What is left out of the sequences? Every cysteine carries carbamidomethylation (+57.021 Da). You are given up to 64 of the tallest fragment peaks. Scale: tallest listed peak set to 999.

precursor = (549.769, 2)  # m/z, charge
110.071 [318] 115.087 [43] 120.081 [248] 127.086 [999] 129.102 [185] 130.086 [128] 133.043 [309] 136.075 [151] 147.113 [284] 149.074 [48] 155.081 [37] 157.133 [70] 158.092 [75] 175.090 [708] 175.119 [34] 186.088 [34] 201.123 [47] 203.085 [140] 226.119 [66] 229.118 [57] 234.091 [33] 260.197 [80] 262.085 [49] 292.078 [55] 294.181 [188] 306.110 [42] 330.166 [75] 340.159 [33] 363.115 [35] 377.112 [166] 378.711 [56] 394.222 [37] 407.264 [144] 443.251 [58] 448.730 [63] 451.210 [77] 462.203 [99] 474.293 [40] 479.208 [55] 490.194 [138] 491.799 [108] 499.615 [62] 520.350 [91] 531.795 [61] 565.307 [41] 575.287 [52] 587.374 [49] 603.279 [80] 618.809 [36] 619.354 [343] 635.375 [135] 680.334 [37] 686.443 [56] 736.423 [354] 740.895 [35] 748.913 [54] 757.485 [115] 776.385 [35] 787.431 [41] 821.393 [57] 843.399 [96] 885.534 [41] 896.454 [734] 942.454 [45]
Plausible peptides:
1) AMCTDILFK: 99%
Modified residues: only the fixed ones; Elemental formula: C48H79N11O14S2; Explained intensity: 51%; Cleavages seen: 7 of 8; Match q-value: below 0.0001; Measured neutral mass: 1097.523 Da; Order not fixed by the main ion series: A1-M2
Matched peaks: y1+ at 147.113, y2+ at 294.181, y3+ at 407.264, y4+ at 520.350, y5+ at 635.375, y6+ at 736.423, y7+ at 896.454, y7++ at 448.730, b2+ at 203.085, b3+ at 363.115, y1-H2O+ at 129.102, y1-NH3+ at 130.086, a2+ at 175.090, TDI internal at 330.166, CTD internal at 377.112, TDIL internal at 443.251, CTDI internal at 490.194, immonium F at 120.081, immonium C(cam) at 133.043

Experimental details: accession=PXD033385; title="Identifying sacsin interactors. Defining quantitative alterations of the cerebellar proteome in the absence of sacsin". The study's record names Homo sapiens and Mus musculus. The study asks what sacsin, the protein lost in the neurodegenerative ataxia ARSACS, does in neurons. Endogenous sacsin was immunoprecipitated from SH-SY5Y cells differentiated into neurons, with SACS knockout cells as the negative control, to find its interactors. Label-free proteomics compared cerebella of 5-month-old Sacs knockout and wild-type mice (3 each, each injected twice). The proteins had been digested by trypsin. Fragmentation: HCD.